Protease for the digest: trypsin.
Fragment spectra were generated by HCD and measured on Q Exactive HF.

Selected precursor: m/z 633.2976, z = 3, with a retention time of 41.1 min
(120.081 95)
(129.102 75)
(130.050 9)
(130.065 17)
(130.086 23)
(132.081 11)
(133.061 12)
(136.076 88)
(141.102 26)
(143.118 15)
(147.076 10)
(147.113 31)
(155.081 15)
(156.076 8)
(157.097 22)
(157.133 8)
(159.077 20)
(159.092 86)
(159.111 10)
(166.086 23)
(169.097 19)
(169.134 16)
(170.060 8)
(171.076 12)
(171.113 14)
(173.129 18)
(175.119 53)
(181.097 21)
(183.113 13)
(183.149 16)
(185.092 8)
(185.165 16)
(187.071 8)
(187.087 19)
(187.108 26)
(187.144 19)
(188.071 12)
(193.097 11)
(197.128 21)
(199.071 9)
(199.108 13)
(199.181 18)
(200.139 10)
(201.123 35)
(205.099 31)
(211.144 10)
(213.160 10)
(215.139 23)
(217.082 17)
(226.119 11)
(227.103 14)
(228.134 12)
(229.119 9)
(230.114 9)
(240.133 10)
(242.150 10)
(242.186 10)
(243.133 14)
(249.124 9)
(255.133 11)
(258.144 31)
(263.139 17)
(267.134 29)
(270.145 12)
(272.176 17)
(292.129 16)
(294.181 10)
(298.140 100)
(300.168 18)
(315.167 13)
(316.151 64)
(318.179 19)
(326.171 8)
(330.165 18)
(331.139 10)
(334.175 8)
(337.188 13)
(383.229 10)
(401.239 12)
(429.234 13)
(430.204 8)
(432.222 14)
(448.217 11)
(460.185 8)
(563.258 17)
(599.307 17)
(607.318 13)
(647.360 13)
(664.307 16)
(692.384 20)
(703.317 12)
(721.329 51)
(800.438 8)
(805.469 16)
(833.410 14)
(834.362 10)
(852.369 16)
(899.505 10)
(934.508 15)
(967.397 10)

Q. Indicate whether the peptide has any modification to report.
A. No, nothing to report.

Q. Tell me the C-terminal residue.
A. Arginine [R].

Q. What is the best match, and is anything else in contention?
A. VGYQPTLATDMGTMQER, 0.99

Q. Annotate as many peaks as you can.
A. y1 +R at 175.119 | y3 +QE at 432.222 | y4 +M at 563.258 | y5 +T at 664.307 | y6 +G at 721.329 | y7 +M at 852.369 | y8 +D at 967.397 | b2 +VG at 157.097 | b4 +YQ at 448.217 | y6-H2O at 703.317 | y7-H2O at 834.362 | b4-H2O at 430.204 | a2 at 129.102 | PTLA internal at 383.229 | PTLATD internal at 599.307 | imm. Y at 136.076

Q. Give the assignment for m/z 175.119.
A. You are looking at y1 at m/z 175.119, which corresponds to the last residue (R), charge 1+.

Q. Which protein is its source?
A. ATP synthase F(1) complex catalytic subunit beta, mitochondrial (Atp5f1b, P56480), residues 329 to 345.